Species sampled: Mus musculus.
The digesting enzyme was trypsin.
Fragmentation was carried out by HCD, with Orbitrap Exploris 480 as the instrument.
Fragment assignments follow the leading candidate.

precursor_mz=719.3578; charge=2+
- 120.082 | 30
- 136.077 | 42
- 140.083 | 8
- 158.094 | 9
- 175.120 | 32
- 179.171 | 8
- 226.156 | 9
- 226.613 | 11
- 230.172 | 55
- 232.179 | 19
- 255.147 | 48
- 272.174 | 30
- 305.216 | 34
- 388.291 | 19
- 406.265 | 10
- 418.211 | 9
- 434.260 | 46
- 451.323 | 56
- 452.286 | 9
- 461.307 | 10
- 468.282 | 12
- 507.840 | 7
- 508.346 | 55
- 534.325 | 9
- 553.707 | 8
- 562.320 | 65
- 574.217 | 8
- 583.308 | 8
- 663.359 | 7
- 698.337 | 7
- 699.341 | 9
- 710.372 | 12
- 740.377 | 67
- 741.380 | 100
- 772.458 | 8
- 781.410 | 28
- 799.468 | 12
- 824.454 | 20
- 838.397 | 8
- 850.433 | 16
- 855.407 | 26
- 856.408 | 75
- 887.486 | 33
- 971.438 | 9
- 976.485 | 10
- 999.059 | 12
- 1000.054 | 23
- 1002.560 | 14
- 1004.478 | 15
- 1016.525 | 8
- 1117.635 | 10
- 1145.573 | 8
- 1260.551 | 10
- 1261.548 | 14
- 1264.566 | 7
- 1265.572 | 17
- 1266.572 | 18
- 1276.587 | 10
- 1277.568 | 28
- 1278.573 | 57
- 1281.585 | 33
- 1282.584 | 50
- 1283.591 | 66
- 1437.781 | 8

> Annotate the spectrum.
* 175.120 = y1
* 272.174 = y2
* 740.377 = y6
* 855.407 = y7
* 468.282 = b1
* 583.308 = b2
* 698.337 = b3
* 856.408 = b5
* 158.094 = y1-NH3
* 255.147 = y2-NH3
* 418.211 = y3-NH3
* 838.397 = b5-H2O
* 120.082 = imm(F)
* 136.077 = imm(Y)
* 305.216 = tag ion

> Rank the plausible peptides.
[TMTpro]-YDDGTFYPR
Posterior probability: 0.99

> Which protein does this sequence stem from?
Phosphatidylinositol 3,4,5-trisphosphate-dependent Rac exchanger 2 protein (Prex2, Q3LAC4), residues 456 to 464.

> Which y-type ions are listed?
y1, y2, y6 and y7.

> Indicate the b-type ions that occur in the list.
b1, b2, b3 and b5.

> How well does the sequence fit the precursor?
A theoretical m/z of 719.3521 puts the error at +7.9 ppm.